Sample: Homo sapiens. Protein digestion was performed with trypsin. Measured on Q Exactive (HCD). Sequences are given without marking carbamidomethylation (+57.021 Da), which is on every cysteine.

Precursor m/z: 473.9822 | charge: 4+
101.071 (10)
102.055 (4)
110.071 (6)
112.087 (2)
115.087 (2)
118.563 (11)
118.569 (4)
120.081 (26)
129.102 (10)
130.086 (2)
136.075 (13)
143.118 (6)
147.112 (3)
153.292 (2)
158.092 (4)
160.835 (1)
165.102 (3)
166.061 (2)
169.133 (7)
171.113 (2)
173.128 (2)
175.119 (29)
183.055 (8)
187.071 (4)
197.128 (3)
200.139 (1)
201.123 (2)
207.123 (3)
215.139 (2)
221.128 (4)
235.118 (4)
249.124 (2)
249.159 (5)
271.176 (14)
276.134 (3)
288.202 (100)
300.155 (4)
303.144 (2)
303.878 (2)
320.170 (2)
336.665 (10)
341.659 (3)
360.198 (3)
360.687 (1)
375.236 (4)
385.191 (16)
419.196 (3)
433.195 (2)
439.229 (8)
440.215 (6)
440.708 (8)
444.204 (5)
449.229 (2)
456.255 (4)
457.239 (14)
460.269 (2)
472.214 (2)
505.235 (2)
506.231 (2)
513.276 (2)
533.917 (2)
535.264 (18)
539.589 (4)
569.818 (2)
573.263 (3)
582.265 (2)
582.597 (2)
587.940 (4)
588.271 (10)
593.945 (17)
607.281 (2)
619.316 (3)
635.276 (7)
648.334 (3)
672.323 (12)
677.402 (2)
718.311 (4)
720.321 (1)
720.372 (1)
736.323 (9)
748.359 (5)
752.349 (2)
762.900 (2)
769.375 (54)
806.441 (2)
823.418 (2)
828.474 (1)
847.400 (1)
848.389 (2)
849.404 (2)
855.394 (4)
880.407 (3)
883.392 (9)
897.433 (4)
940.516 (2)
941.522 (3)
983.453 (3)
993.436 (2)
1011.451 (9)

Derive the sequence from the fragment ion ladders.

Precursor: m/z 473.9822; charge: 4+; neutral mass: 1891.900 Da.

y series, read from the C-terminus, beginning at water plus a proton (19.018):
y1 175.119: +156.101 = R
y2 288.202: +113.083 = L/I
y3 375.236: +87.034 = S
y4 535.264: +160.028 = C(+57.02)
y5 672.323: +137.059 = H
y6 769.375: +97.052 = P
y7 897.433: +128.058 = Q
Last y ion to MH+: 995.47 = an unresolved gap

b series, read from the N-terminus, beginning at a proton (1.007):
b? 619.316: +618.309 = an unresolved gap
b? 748.359: +129.043 = E
b? 849.404: +101.045 = T

b 849.404 plus y 897.433 differs from the neutral mass plus two protons by 147.08 = F

That gives <618.309>ETFQPHCSLR; these steps do not settle the rest. L = Leu or Ile.

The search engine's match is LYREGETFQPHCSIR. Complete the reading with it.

LYREG accounts for the 618.309 gap (calc. 618.313).
Its calculated mass is 1891.900 Da, and the precursor gives 1891.900.

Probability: 99%
Fragment matches: 288.202 [y2], 769.375 [y6], 175.119 [y1], 120.081 [immonium F], 535.264 [y4], 593.945 [y14+++], 385.191 [y6++], 271.176 [y2-NH3], 136.075 [immonium Y], 672.323 [y5], 101.071 [immonium Q], 336.665 [y5++], 440.708 [y7-NH3++], 110.071 [immonium H], 440.215 [y7-H2O++], 249.159 [a2], 748.359 [b6], 221.128 [internal TF-CO], 187.071 [internal EG], 539.589 [y13+++], 235.118 [internal PH], 158.092 [y1-NH3], 897.433 [y7], 102.055 [immonium E], 375.236 [y3], 880.407 [y7-NH3], 619.316 [b5], 207.123 [internal PH-CO], 276.134 [internal FQ], 752.349 [y6-NH3], 506.231 [internal YREG], 173.128 [internal SI-CO], 849.404 [b7], 472.214 [internal REGE], 201.123 [internal SI], 112.087 [immonium R-NH3], 320.170 [internal YR], 249.124 [internal TF]